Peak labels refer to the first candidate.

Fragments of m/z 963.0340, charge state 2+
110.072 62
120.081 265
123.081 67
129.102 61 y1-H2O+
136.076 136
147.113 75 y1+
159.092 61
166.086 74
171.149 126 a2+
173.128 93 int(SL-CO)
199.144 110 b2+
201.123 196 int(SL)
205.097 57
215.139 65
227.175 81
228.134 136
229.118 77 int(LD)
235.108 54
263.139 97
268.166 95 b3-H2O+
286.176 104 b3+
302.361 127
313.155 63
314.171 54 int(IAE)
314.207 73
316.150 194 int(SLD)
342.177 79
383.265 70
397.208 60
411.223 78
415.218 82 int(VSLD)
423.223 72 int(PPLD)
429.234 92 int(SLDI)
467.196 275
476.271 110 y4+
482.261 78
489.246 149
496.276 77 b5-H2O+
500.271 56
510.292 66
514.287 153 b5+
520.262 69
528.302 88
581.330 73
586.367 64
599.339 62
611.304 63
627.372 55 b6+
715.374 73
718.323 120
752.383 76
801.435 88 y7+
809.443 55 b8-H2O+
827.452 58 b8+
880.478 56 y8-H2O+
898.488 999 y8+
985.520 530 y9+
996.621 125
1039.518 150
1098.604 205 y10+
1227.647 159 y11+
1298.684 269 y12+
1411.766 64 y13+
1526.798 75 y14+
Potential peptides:
* VVSLDIAELSPPLDSELK [90%]
Backbone bonds with an ion: 12 of 17
Protein: Formimidoylglutamase (hutG, Q5ZXM2)
Protein's organism: Legionella pneumophila
Stretches of unproven order: P12-D14, S15-L17

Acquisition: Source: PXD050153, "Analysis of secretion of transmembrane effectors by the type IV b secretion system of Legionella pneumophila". Source organism: Legionella pneumophila. Enzymatic digestion was performed using trypsin. Acquired on Q Exactive with HCD.